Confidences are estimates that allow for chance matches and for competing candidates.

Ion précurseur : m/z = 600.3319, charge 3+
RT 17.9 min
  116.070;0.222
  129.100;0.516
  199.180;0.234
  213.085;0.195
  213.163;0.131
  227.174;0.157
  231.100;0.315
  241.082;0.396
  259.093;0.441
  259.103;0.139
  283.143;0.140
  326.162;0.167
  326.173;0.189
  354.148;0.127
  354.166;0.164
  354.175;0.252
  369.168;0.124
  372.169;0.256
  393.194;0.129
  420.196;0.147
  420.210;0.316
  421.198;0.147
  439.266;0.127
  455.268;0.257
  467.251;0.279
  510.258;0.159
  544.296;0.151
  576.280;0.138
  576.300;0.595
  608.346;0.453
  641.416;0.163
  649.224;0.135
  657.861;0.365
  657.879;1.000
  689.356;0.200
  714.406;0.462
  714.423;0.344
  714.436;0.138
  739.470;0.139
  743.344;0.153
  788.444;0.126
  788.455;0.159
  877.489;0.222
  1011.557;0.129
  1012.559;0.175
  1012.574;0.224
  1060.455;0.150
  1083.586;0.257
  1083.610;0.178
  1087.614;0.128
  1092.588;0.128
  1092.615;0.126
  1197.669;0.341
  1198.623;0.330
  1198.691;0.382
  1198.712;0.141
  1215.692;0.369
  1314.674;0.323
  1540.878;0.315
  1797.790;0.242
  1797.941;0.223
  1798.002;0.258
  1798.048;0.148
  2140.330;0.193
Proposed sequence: EEIIVQNGKVIGVKSEG
Confidence: 99%
Other possibilities: none in contention
Calculated mass: 1797.9836 Da
Mass error: -5.4 ppm
Intensity explained: 43%
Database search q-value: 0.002
Species: Homo sapiens
Observed mass: 1797.974 Da
Explained peaks:
  116.070;0.222 [none]
  129.100;0.516 [none]
  199.180;0.234 [int. II-CO]
  213.085;0.195 [none]
  213.163;0.131 [none]
  227.174;0.157 [int. II]
  231.100;0.315 [a2]
  241.082;0.396 [b2-H2O]
  259.093;0.441 [b2]
  259.103;0.139 [none]
  283.143;0.140 [none]
  326.162;0.167 [none]
  326.173;0.189 [none]
  354.148;0.127 [none]
  354.166;0.164 [b3-H2O]
  354.175;0.252 [none]
  369.168;0.124 [none]
  372.169;0.256 [none]
  393.194;0.129 [none]
  420.196;0.147 [none]
  420.210;0.316 [y4]
  421.198;0.147 [none]
  439.266;0.127 [none]
  455.268;0.257 [none]
  467.251;0.279 [b4-H2O]
  510.258;0.159 [none]
  544.296;0.151 [none]
  576.280;0.138 [none]
  576.300;0.595 [y6]
  608.346;0.453 [y12²⁺]
  641.416;0.163 [none]
  649.224;0.135 [none]
  657.861;0.365 [none]
  657.879;1.000 [y13²⁺]
  689.356;0.200 [none]
  714.406;0.462 [y14²⁺]
  714.423;0.344 [none]
  714.436;0.138 [none]
  739.470;0.139 [none]
  743.344;0.153 [none]
  788.444;0.126 [none]
  788.455;0.159 [y8]
  877.489;0.222 [none]
  1011.557;0.129 [b9]
  1012.559;0.175 [none]
  1012.574;0.224 [none]
  1060.455;0.150 [none]
  1083.586;0.257 [none]
  1083.610;0.178 [none]
  1087.614;0.128 [y11]
  1092.588;0.128 [none]
  1092.615;0.126 [b10-H2O]
  1197.669;0.341 [y12-H2O]
  1198.623;0.330 [y12-NH3]
  1198.691;0.382 [none]
  1198.712;0.141 [none]
  1215.692;0.369 [y12]
  1314.674;0.323 [none]
  1540.878;0.315 [y15]
  1797.790;0.242 [none]
  1797.941;0.223 [none]
  1798.002;0.258 [none]
  1798.048;0.148 [none]
  2140.330;0.193 [none]

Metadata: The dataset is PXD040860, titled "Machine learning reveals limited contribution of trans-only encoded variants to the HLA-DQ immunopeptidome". Taxon: Homo sapiens. Recorded for this sample: run type: fraction series; strain: IHW09043; material: HLA-homozygous B lymphoblastoid cells; medium: RPMI with 15% fetal bovine serum and sodium pyruvate; extract: HLA-DQ-bound peptides (SPVL3 antibody affinity eluate); fraction: RP-HPLC fraction 19. Sample preparation did not include digestion with a protease. Mass spectrometer used: TripleTOF 5600.